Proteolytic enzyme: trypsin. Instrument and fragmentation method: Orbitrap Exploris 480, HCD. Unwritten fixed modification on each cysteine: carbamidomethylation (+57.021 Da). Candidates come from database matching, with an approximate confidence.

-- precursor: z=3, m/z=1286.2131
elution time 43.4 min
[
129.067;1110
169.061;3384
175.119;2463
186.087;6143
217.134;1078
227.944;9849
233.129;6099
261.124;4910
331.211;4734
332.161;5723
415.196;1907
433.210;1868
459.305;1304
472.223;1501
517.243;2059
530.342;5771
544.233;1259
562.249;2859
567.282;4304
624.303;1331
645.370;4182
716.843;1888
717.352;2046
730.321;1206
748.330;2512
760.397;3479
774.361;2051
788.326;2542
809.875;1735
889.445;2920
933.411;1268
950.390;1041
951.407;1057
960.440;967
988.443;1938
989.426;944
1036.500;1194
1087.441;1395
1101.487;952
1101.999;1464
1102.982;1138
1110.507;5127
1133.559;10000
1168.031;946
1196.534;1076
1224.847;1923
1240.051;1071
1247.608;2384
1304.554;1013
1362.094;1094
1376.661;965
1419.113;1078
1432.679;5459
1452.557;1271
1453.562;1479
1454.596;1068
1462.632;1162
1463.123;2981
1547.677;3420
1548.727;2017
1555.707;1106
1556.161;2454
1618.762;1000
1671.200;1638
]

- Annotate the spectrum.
  129.067 -> internal-GA; 169.061 -> b2-NH3; 175.119 -> y1; 186.087 -> b2; 233.129 -> internal-PY-CO; 261.124 -> internal-PY; 331.211 -> y3; 332.161 -> internal-PYA; 433.210 -> internal-PYAT; 459.305 -> y4; 517.243 -> b5; 530.342 -> y5; 562.249 -> internal-PYATE; 567.282 -> y10 2+; 624.303 -> y11 2+; 645.370 -> y6; 716.843 -> y14 2+; 748.330 -> internal-PYATEW; 760.397 -> y7; 774.361 -> y15 2+; 809.875 -> y16 2+; 889.445 -> y8; 933.411 -> b8; 951.407 -> y19-NH3 2+; 988.443 -> y20 2+; 1036.500 -> y9; 1101.487 -> y22-H2O 2+; 1101.999 -> y22-NH3 2+; 1110.507 -> y22 2+; 1133.559 -> y10; 1247.608 -> y11; 1419.113 -> y28 2+; 1432.679 -> y14; 1462.632 -> y29 2+; 1463.123 -> y29 2+ M+1; 1618.762 -> y16

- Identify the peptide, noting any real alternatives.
  GQPYATEWSDDESGNPFGGNEAN[Deamidated]GGANPFEDDAKGVR
Estimated confidence: secure, 99%
Not ruled out: none close

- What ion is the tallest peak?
  mz=1133.559; ion=y10; description=the last 10 residues (PFEDDAKGVR), charge 1+